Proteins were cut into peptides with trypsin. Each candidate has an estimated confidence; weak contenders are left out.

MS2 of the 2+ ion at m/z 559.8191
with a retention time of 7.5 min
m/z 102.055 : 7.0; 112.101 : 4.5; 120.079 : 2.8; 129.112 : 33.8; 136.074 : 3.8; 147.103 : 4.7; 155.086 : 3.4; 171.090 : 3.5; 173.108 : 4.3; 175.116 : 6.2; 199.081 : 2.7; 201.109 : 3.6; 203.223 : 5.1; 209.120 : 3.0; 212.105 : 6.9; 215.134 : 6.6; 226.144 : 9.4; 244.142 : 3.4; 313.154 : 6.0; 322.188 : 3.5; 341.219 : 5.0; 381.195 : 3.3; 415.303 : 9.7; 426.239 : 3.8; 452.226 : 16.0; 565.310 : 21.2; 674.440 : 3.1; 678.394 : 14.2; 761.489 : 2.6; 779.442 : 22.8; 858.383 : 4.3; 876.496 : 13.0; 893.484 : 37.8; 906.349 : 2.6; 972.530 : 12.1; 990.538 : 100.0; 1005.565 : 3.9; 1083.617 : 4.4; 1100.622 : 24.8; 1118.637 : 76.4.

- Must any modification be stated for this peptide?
  Modifications to report: none.

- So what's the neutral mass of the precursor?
  It is 1117.624 Da, since (m/z − 1.00728) × 2 gives that value.

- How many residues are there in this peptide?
  10 residues in total.

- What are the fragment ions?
  129.112 -> R immonium; 136.074 -> Y immonium; 212.105 -> int. PN; 322.188 -> b3-H2O; 452.226 -> y4; 565.310 -> y5; 678.394 -> y6; 779.442 -> y7; 893.484 -> y8; 972.530 -> y9-H2O; 990.538 -> y9; 1118.637 -> precursor

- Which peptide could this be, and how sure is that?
  KPNTLIGYGR
ID confidence: 99%